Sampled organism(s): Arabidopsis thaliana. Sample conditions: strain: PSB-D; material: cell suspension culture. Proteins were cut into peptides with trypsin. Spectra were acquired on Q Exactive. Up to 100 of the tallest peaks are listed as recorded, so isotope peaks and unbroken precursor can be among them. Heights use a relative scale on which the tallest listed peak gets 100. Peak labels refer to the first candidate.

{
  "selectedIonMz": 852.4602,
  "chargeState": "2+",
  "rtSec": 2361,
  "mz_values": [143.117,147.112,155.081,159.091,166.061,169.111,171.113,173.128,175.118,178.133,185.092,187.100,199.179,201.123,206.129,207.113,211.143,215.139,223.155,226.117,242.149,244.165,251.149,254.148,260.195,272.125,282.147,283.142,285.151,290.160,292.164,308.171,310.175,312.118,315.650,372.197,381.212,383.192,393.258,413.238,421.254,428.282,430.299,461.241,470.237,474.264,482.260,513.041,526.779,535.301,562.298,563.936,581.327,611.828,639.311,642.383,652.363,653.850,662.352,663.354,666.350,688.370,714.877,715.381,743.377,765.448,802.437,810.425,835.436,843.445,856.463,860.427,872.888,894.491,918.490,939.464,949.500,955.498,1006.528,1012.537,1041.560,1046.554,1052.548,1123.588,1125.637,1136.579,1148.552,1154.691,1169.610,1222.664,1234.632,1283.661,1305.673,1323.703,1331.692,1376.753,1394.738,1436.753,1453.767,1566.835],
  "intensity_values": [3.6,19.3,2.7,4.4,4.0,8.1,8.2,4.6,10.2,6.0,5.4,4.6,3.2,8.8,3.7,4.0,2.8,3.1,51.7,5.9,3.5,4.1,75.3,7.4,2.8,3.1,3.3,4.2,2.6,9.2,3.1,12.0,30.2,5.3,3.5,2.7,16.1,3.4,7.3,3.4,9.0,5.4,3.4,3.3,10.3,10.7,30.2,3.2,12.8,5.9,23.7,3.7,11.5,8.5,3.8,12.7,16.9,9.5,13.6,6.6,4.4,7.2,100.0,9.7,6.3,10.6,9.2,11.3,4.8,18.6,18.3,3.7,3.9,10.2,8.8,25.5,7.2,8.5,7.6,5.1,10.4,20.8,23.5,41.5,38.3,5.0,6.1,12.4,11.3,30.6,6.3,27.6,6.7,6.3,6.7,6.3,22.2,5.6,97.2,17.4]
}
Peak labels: 147.11 -> y1 +K | 310.18 -> y2 +Y | 381.21 -> y3 +A | 482.26 -> y4 +T | 581.33 -> y5 +V | 652.36 -> y6 +A | 765.45 -> y7 +L | 894.49 -> y8 +E | 1041.56 -> y9 +F | 1169.61 -> y10 +Q | 1283.66 -> y11 +N | 1453.77 -> y13 +GL | 251.15 -> b2 +HL | 308.17 -> b3 +G | 421.25 -> b4 +L | 535.30 -> b5 +N | 810.43 -> b7 +QF | 939.46 -> b8 +E | 470.24 -> b8++ | 1052.55 -> b9 +L | 526.78 -> b9++ | 1123.59 -> b10 +A | 562.30 -> b10++ | 1222.66 -> b11 +V | 611.83 -> b11++ | 1323.70 -> b12 +T | 662.35 -> b12++ | 1394.74 -> b13 +A | 292.16 -> y2-H2O | 290.16 -> b3-H2O | 223.16 -> a2 | 393.26 -> a4 | 843.45 -> p-H2O++ | 143.12 -> internal-LG-CO | 171.11 -> internal-LG | 173.13 -> internal-VT-CO | 201.12 -> internal-VT | 413.24 -> internal-ELAV | 461.24 -> internal-FELA
Possible identities:
  HLGLNQFELAVTAYK | 0.99
Precursor error: +0.9 ppm
Intensity explained: 59%
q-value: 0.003
Termini: one end was not made by the enzyme
Residues whose order the peaks leave open: H1-L2